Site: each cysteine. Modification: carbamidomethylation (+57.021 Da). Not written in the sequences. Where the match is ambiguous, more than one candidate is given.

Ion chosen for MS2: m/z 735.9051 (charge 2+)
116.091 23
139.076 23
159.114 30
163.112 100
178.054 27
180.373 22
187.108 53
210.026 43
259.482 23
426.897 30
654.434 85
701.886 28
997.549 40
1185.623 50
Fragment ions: y6 654.434, y9 +DID 997.549, y11 +GM 1185.623, b2 +SV 187.108, a2 159.114
Peptide call: SVVGMDIDPVLIGR - very likely
Mods: none; Chemical formula: C64H111N17O20S; Theoretical neutral mass: 1469.7912 Da; Mass error: +3.0 ppm; Bonds covered: 4 of 13; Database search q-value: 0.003; Observed mass: 1469.796 Da; Residues the ladder does not order: S1-V2, G4-M5, D6-D8, P9-R14

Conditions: Proteolysis: trypsin. Instrument and fragmentation method: Q Exactive, HCD.